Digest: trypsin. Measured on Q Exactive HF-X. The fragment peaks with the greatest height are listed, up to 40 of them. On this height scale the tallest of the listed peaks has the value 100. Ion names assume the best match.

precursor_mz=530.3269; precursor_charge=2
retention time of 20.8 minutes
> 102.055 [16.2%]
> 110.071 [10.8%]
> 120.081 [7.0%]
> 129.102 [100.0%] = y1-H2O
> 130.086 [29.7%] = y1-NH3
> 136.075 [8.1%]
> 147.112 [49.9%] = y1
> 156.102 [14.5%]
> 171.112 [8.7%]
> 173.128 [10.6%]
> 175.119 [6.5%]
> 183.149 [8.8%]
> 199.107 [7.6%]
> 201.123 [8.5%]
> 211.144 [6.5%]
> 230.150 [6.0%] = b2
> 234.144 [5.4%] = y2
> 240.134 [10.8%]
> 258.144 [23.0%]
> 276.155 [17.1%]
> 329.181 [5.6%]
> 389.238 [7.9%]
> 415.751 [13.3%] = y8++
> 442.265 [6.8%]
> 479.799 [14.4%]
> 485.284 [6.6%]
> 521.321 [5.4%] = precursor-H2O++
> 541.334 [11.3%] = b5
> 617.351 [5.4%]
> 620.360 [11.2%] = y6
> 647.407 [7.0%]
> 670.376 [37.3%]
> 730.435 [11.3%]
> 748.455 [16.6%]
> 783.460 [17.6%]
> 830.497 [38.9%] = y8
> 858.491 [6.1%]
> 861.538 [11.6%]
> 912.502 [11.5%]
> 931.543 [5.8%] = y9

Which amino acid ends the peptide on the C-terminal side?
K = lysine.

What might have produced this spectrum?
KTPLTATLSK
Estimated confidence: 99%